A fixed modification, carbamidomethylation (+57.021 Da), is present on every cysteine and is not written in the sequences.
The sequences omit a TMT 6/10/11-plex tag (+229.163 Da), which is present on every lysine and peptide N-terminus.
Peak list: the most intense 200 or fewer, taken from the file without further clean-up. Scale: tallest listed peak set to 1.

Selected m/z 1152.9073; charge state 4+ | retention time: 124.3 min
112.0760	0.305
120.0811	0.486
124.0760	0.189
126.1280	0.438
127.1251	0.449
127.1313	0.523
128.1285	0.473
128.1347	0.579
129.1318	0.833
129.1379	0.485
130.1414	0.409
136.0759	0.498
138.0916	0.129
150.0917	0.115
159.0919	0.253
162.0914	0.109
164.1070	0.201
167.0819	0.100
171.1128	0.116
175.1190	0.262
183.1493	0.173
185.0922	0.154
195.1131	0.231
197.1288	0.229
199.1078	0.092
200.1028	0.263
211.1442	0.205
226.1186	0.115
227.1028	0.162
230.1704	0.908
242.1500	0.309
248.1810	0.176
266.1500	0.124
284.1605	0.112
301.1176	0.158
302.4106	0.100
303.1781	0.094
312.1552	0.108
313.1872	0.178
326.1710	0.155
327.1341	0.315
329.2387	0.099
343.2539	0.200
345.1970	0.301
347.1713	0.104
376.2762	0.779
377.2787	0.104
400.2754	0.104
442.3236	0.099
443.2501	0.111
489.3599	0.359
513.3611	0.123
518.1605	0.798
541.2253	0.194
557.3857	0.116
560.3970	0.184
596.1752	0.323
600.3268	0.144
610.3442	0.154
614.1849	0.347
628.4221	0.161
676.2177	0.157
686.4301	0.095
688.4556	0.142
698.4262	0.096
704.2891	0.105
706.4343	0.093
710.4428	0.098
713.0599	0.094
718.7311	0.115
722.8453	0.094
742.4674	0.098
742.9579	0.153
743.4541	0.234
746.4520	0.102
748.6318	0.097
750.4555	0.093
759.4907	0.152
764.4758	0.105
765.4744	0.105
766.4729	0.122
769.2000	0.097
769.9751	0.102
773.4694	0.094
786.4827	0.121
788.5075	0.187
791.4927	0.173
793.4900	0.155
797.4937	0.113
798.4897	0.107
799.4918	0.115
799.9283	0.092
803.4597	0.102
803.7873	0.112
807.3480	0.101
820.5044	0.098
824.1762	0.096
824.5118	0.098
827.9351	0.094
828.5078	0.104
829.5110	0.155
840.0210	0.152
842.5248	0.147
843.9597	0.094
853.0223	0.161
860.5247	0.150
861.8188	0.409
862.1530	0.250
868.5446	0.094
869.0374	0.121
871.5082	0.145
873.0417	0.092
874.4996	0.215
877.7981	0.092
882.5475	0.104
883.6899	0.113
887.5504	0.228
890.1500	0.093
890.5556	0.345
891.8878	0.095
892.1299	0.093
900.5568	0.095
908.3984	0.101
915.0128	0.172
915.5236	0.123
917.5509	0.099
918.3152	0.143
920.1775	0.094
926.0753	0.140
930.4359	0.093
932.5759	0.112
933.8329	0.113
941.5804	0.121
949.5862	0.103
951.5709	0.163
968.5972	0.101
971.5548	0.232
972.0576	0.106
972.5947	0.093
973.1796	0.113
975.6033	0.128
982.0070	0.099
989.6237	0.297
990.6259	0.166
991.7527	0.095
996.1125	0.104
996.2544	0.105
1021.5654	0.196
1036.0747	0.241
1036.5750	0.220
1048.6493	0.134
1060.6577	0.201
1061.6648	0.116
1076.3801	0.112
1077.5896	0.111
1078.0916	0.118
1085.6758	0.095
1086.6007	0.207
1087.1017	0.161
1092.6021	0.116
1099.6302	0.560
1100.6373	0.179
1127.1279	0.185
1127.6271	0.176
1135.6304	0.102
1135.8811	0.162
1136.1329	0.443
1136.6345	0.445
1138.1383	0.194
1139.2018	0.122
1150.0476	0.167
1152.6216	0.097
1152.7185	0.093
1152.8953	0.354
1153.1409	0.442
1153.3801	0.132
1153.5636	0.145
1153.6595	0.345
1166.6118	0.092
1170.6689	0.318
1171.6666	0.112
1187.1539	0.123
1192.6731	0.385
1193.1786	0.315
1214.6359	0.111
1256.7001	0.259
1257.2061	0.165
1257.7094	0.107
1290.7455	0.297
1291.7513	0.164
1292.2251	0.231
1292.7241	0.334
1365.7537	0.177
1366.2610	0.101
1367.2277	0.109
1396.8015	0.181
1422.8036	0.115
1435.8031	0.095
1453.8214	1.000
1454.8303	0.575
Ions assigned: imm(F) (120.08), reporter ion (126.13), reporter ion (127.13), reporter ion (127.13), reporter ion (128.13), reporter ion (128.13), reporter ion (129.13), reporter ion (129.14), reporter ion (130.14), tag ion (230.17), internal-PSV-H2O (266.15), internal-PSV (284.16), internal-IQA (313.19), internal-QAF (347.17), y1 (376.28), y1 M+1 (377.28), internal-LETV (443.25), y2 (489.36), b3 (557.39), y3 (560.40), b4 (628.42), y4 (688.46), y5-NH3 (742.47), b5 (743.45), y5 (759.49), b6 (871.51), y15-H2O++ (874.50), y6 (887.55), b13++ (915.01), b14++ (971.55), b14++ M+1 (972.06), b15++ (1036.07), b15++ M+1 (1036.58), b16-H2O++ (1077.59), b16-H2O++ M+1 (1078.09), b16++ (1086.60), b16++ M+1 (1087.10), y8 (1099.63), y8 M+1 (1100.64), b17-H2O++ (1127.13), b17-H2O++ M+1 (1127.63), b17++ (1136.13), b17++ M+1 (1136.63), precursor++++ (1152.90), precursor++++ M+1 (1153.14), y9 (1170.67), y9 M+1 (1171.67), b18++ (1192.67), b18++ M+1 (1193.18), b19++ (1256.70), b19++ M+1 (1257.21), b19++ M+2 (1257.71), b20++ (1292.23), b20++ M+1 (1292.72), b21++ (1365.75), b21++ M+1 (1366.26), y12-H2O (1435.80), y12 (1453.82), y12 M+1 (1454.83)
Proposed sequence: TLLADQAQESGQKLETVIQAFIQALPSVAPDQAQALK [98%]
Modified residues: only the fixed ones; Chemical formula: C197[13C]12H346N49[15N]3O63; Precursor mass error: +4.7 ppm; Matched intensity: 45%; Bonds covered: 22 of 36; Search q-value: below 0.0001; Source protein: Uncharacterized protein (Synpcc7942_0013, Q31SC4); Location: 154-190; Taxon: Synechococcus elongatus; Precursor neutral mass: 4607.600 Da; Order not fixed by the main ion series: T1-L3, A7-K13, I22-L25, P26-V28, P30-D31

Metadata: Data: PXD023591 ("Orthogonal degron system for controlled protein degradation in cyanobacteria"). Taxon: Synechococcus elongatus PCC 7942 = FACHB-805. Proteolysis: trypsin.